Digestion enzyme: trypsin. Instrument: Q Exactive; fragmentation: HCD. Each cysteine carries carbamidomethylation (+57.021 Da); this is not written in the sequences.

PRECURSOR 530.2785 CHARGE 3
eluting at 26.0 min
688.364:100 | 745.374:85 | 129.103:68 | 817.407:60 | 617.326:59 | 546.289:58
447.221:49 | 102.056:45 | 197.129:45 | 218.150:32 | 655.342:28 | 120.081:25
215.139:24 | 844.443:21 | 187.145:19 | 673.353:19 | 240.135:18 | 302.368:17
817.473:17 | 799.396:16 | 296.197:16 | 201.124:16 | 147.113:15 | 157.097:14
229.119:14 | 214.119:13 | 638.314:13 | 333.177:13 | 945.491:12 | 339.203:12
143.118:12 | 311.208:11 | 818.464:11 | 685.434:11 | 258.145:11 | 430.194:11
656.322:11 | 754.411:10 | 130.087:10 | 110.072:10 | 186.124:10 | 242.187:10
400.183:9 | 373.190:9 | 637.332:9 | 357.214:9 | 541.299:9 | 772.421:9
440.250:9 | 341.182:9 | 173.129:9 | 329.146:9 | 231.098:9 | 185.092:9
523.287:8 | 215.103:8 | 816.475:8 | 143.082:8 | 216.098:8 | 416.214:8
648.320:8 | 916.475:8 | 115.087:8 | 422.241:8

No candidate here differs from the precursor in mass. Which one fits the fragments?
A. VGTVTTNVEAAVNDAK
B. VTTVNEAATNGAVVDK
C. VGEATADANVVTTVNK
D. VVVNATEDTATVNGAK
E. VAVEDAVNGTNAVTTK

Answer: A
Matches among the b and y ions: 15 for A, 4 for B, 3 for C, 3 for D and 2 for E.

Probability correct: 99%
Fragment annotation:
102.056 → E immonium
115.087 → internal-AA-CO
129.103 → a2
130.087 → y1-NH3
143.082 → internal-AA
147.113 → y1
157.097 → b2
186.124 → internal-NV-CO
201.124 → y2-NH3
214.119 → internal-NV
216.098 → internal-TN
218.150 → y2
229.119 → internal-VE
240.135 → b3-H2O
258.145 → b3
329.146 → internal-VND
333.177 → y3
339.203 → b4-H2O
357.214 → b4
400.183 → internal-AVND
416.214 → internal-VTTN
430.194 → y4-NH3
440.250 → b5-H2O
447.221 → y4
541.299 → b6-H2O
546.289 → y5
617.326 → y6
655.342 → b7-H2O
656.322 → b7-NH3
673.353 → b7
688.364 → y7
745.374 → y15++
754.411 → b8-H2O
772.421 → b8
799.396 → y8-H2O
817.407 → y8
916.475 → y9